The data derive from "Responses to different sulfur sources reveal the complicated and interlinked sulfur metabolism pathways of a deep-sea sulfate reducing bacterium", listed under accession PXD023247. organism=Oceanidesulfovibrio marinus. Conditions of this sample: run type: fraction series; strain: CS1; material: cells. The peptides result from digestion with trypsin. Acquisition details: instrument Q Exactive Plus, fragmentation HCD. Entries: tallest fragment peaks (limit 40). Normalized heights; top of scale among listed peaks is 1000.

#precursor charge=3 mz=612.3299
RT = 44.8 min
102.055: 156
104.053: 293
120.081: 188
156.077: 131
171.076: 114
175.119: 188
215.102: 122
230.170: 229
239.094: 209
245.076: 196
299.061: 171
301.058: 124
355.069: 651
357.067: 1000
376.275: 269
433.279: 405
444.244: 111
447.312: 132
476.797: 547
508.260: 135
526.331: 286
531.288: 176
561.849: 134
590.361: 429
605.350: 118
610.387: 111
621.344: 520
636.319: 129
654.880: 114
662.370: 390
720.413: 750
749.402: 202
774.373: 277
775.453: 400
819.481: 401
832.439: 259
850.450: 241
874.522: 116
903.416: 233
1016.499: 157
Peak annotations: E immonium 102.055 | y1 175.119 | whole tag 230.170 | b2 508.260 | y4 531.288 | b3 621.344 | b4 720.413 | y6 774.373 | b5 819.481 | y7 903.416 | y8 1016.499
Candidates:
#1 (tmt)-DYLVVLENEEQVR (99%)
Mods: a TMT 6/10/11-plex tag on the N-terminus; Monoisotopic mass: 1833.9675 Da; Precursor error: +0.2 ppm; Share of listed intensity explained: 30%; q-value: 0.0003; Protein match: Isomerase (DQK91_19510, A0A6P1ZBT9); Position in protein: 151-163; Taxon: Oceanidesulfovibrio marinus; Observed mass: 1833.968 Da